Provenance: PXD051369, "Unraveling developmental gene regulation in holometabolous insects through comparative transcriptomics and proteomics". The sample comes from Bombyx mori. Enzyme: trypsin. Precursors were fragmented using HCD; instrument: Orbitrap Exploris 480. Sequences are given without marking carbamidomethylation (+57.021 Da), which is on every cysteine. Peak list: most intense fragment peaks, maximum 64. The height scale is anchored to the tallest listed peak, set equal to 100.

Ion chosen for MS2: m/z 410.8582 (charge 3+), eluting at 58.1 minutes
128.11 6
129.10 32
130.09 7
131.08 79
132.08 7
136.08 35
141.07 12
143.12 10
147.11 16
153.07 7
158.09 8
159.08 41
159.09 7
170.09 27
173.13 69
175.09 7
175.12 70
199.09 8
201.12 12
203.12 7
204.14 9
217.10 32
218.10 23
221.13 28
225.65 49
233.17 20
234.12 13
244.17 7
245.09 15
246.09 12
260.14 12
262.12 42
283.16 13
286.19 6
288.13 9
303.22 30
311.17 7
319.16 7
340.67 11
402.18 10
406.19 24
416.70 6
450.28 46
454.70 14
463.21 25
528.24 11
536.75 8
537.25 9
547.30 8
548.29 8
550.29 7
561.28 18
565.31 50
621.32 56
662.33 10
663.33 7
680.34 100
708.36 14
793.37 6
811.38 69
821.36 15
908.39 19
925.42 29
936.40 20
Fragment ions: 175.12: y1 +R | 303.22: y2 +K | 450.28: y3 +F | 225.65: y3^2 | 565.31: y4 +D | 283.16: y4^2 | 680.34: y5 +D | 340.67: y5^2 | 811.38: y6 +M | 406.19: y6^2 | 925.42: y7 +N | 463.21: y7^2 | 536.75: y8^2 +F | 159.08: b2 +GT | 158.09: y1-NH3 | 286.19: y2-NH3 | 547.30: y4-H2O | 662.33: y5-H2O | 793.37: y6-H2O | 908.39: y7-NH3 | 454.70: y7-NH3^2 | 528.24: y8-NH3^2 | 141.07: b2-H2O | 288.13: b3-H2O | 402.18: b4-H2O | 131.08: a2 | 218.10: int. NM-CO | 234.12: int. FN-CO | 246.09: int. NM | 262.12: int. FN | 537.25: y8^2 iso1
Interpretation: GTFNMDDFKR (99%)
Theoretical neutral mass: 1229.5499 Da
Mass error: +2.3 ppm
Intensity explained: 61%
Backbone bonds with an ion: 8 of 9
Observed mass: 1229.553 Da